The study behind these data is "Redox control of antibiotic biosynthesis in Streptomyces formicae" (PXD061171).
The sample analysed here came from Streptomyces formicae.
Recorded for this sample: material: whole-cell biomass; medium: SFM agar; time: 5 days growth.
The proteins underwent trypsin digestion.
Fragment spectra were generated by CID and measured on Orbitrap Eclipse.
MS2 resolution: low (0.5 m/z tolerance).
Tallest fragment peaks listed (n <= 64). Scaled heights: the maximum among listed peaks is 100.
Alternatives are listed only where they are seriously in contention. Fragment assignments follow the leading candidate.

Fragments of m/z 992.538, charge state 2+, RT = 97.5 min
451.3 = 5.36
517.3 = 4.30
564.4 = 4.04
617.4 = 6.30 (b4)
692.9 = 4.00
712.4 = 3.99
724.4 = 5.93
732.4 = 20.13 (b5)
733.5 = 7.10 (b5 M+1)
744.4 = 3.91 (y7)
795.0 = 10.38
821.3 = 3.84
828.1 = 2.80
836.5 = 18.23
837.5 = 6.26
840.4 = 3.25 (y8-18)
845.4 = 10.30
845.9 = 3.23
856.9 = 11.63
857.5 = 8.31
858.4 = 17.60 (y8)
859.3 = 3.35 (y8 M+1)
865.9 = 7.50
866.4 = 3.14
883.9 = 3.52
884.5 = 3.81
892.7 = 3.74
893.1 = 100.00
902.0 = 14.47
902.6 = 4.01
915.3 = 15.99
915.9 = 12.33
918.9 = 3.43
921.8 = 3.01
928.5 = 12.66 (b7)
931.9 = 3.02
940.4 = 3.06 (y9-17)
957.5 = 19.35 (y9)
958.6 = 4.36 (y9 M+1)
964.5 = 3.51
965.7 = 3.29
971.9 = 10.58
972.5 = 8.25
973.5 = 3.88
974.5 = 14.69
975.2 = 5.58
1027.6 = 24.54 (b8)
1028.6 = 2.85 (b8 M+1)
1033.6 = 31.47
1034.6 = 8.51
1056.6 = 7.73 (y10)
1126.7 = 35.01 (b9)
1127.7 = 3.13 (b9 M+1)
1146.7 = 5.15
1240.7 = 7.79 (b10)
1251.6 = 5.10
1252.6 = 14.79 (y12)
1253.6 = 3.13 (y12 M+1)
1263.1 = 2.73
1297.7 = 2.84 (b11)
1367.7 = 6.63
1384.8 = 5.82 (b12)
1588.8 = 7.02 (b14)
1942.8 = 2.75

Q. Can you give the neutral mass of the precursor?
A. 1983.061 Da [(m/z − 1.00728) × 2].

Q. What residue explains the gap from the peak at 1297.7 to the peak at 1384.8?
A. The peaks are 87.1 apart, matching serine (S) with residue mass 87.0.

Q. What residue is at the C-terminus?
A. Residue: tyrosine (Y).

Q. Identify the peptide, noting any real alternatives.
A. (+304.21)-AGALDPVVVNGSGFTLY
Confidence: 0.99

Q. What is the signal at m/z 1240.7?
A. The signal at m/z 1240.7 corresponds to b10, namely the first 10 residues (AGALDPVVVN), charge 1+.

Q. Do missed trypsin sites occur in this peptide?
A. It has none.

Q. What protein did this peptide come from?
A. Orf21, putative lipoprotein (KY5_7654c, A0A291QM97), residues 114 to 130.